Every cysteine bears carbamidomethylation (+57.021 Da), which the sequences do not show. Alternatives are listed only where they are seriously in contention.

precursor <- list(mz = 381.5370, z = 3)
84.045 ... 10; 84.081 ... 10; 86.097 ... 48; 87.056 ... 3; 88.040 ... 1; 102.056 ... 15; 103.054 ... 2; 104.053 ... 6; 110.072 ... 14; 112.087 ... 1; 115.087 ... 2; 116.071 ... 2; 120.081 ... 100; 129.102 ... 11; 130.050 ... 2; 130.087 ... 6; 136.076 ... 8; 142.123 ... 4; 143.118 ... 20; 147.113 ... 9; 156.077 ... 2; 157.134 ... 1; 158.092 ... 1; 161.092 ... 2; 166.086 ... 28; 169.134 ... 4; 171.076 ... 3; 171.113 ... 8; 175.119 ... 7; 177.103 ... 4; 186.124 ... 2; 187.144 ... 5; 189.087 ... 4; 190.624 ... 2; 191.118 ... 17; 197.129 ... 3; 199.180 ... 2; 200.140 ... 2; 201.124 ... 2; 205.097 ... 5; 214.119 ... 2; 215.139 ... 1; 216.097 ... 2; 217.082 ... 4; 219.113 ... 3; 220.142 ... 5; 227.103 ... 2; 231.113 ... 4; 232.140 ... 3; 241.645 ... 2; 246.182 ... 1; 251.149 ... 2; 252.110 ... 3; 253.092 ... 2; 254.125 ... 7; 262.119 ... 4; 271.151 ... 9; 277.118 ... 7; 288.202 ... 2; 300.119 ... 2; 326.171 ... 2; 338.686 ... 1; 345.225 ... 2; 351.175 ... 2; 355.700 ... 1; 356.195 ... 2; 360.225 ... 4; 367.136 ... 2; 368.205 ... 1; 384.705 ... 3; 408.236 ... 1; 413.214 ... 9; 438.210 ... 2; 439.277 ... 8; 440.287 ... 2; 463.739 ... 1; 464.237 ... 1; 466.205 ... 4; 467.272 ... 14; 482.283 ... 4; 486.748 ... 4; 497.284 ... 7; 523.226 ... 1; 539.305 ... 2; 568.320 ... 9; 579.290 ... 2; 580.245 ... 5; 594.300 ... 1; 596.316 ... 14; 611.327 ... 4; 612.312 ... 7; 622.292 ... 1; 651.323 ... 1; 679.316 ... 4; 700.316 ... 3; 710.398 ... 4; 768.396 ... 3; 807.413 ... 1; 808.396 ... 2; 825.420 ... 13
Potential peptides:
1. VAFGGVDHNVK	0.99
Formula: C51H79N15O15 | Calculated mass: 1141.5880 Da | Mass error: +1.0 ppm | Matched intensity: 42% | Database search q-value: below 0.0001 | Measured neutral mass: 1141.589 Da | Order not fixed by the main ion series: V1-A2
What each peak is: 84.08 K-NH3 immonium, 87.06 N immonium, 88.04 D immonium, 110.07 H immonium, 120.08 F immonium, 129.10 y1-H2O, 130.09 y1-NH3, 143.12 a2, 147.11 y1, 171.11 b2, 214.12 GGV internal, 246.18 y2, 262.12 FGG internal, 351.18 HNV internal, 356.20 y6++, 360.23 y3, 367.14 DHN internal, 384.71 y7++, 413.21 y8++, 466.21 VDHN internal, 486.75 y9++, 497.28 y4, 594.30 y5-H2O, 612.31 y5, 768.40 y7, 807.41 y8-H2O, 808.40 y8-NH3, 825.42 y8

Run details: Proteins were subjected to digestion with trypsin. Fragmented using HCD.